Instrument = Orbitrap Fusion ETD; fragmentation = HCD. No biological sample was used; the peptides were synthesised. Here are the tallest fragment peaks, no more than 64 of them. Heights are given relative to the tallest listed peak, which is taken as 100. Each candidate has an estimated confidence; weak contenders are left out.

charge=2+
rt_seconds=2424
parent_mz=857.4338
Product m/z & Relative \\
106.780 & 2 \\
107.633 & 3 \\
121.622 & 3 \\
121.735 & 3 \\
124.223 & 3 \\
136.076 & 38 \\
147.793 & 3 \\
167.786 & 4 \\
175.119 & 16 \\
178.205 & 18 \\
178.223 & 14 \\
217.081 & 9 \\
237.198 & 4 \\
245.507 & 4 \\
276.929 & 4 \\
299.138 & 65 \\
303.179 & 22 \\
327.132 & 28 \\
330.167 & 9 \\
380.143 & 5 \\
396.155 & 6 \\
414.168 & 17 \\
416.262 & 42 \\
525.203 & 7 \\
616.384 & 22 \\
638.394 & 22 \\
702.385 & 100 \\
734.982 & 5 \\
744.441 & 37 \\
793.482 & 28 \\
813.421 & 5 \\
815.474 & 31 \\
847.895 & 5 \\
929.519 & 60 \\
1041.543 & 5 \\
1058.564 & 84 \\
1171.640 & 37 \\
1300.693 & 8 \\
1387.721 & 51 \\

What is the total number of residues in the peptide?
14 residues in total.

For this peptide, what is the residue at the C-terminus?
It is arginine (R).

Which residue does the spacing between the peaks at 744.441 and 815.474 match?
A difference of 71.033 is observed; it matches alanine (A), residue mass 71.037.

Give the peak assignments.
  175.119 y_1
  303.179 y_2
  416.262 y_3
  616.384 y_5
  744.441 y_6
  815.474 y_7
  929.519 y_8
  1058.564 y_9
  1171.640 y_10
  1300.693 y_11
  1387.721 y_12
  327.132 b_2
  414.168 b_3
  1041.543 y_9-NH3
  396.155 b_3-H2O
  525.203 b_4-H2O
  299.138 a_2
  217.081 int(SE)
  330.167 int(SEL)
  380.143 int(YSE)
  136.076 immonium Y

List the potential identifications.
YYSELENAQSILQR, fairly high, 90%

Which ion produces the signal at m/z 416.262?
m/z 416.262 is due to y_3, that is, the last 3 residues (LQR), charge 1+.

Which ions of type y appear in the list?
y1, y2, y3, y5, y6, y7, y8, y9, y10, y11 and y12.

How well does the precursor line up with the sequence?
Referenced to the computed m/z of 857.4258, the error is +9.4 ppm.

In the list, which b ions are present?
b2 and b3.